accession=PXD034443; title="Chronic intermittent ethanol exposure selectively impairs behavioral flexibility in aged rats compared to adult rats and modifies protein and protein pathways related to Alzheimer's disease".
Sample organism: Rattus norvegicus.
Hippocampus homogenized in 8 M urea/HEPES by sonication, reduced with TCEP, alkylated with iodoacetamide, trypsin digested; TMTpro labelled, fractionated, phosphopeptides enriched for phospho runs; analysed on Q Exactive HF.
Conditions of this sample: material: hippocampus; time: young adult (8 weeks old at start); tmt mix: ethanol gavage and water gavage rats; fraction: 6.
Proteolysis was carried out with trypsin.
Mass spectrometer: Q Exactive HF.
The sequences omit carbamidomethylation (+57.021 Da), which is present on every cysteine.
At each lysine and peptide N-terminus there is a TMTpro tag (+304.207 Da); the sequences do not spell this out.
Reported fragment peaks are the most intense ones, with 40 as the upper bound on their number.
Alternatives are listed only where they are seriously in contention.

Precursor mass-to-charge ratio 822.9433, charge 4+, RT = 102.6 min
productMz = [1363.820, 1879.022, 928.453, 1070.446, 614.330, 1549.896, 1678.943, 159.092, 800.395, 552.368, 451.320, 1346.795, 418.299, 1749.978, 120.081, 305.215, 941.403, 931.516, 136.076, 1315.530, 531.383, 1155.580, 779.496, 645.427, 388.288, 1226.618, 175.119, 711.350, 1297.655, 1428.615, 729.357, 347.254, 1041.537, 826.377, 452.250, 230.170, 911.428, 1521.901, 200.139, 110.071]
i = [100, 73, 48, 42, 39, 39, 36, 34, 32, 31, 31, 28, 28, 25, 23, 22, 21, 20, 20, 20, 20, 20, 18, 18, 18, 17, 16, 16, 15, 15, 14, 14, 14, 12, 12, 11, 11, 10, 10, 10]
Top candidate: LLNNGDKWEAEIAANIQADYLYR [confident, 99%]
Chemical formula: C136[13C]14H232N34[15N]4O44
Intensity explained: 71%
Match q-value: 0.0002
Neutral mass: 3287.744 Da
Explained peaks: Y immonium (136.076) | W immonium (159.092) | y1 (175.119) | whole tag (305.215) | b1 (418.299) | b2 (531.383) | y4 (614.330) | b3 (645.427) | y5-H2O (711.350) | y5 (729.357) | y6 (800.395) | y7-NH3 (911.428) | y7 (928.453) | b6 (931.516) | y8 (1041.537) | y9 (1155.580) | y10 (1226.618) | y11 (1297.655) | b7-NH3 (1346.795) | b7 (1363.820) | a8 (1521.901) | b8 (1549.896) | b9 (1678.943) | b10 (1749.978) | b11 (1879.022)